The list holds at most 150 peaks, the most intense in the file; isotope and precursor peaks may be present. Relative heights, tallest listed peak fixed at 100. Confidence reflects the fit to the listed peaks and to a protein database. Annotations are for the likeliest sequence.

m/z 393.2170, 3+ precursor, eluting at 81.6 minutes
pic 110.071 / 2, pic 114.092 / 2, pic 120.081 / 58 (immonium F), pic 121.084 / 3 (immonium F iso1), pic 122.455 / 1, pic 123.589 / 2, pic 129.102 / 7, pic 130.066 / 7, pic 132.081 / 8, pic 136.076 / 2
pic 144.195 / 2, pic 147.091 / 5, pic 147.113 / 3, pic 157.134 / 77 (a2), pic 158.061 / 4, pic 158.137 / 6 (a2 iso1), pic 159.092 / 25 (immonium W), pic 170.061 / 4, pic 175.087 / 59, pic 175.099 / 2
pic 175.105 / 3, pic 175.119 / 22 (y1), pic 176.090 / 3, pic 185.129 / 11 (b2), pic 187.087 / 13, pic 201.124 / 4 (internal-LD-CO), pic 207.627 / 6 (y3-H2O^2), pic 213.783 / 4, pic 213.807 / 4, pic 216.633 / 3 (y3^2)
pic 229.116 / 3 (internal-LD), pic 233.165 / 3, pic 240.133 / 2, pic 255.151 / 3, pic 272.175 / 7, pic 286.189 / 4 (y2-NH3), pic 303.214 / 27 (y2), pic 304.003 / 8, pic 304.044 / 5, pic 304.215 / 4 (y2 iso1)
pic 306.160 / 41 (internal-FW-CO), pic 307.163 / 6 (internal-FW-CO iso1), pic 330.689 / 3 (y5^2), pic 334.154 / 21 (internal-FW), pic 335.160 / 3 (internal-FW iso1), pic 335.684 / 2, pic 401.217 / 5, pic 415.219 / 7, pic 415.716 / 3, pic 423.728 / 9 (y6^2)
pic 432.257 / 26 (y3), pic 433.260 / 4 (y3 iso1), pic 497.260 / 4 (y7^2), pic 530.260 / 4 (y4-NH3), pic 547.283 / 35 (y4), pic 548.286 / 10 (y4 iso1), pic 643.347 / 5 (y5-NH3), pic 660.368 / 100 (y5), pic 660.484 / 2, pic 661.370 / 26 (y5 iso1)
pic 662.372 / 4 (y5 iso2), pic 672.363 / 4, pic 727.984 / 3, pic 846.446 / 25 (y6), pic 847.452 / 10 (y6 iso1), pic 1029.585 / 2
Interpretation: AIFWLDEKR (firm)
PTMs: none
Elemental formula: C56H84N14O14
Theoretical neutral mass: 1176.6291 Da
Mass error: +0.0 ppm
Cleavages seen: 7 of 8
Neutral mass: 1176.629 Da
Stretches of unproven order: A1-I2

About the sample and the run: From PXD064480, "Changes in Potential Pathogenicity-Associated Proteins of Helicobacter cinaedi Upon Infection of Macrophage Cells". The sample derives from Helicobacter cinaedi CCUG 18818 = ATCC BAA-847. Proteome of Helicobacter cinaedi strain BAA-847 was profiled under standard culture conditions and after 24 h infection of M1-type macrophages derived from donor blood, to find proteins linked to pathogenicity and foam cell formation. The sample: strain: ATCC BAA-847. Digestion was done with trypsin. Spectrometer: Q Exactive HF.